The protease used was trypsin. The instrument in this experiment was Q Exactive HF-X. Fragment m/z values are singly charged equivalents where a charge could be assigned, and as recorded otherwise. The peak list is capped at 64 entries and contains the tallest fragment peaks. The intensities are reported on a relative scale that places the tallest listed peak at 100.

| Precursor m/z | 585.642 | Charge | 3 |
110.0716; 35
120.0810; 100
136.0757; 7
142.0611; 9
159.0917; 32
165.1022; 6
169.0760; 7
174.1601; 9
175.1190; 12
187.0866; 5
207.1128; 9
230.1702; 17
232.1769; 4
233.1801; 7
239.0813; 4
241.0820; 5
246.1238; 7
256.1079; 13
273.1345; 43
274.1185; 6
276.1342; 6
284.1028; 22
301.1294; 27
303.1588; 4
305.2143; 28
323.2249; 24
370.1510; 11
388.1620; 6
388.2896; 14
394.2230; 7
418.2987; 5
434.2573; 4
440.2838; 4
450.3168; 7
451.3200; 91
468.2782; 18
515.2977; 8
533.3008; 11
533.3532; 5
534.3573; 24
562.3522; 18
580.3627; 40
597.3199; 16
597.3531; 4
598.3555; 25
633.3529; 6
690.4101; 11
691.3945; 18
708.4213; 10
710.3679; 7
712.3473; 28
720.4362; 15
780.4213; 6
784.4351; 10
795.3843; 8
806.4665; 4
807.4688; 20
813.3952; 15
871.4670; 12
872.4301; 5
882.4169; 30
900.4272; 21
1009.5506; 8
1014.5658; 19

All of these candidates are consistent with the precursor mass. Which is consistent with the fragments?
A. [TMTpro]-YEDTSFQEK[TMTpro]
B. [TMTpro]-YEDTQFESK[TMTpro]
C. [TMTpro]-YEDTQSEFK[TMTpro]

A

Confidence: 99%
Matched peaks: y1 = 451.3200, y2 = 580.3627, y3 = 708.4213, b1 = 468.2782, b2 = 597.3199, b3 = 712.3473, b4 = 813.3952, b5 = 900.4272, y2-H2O = 562.3522, y3-H2O = 690.4101, y3-NH3 = 691.3945, b4-H2O = 795.3843, b5-H2O = 882.4169, a1 = 440.2838, a5 = 872.4301, internal FQ = 276.1342, F immonium = 120.0810, Y immonium = 136.0757, tag ion = 305.2143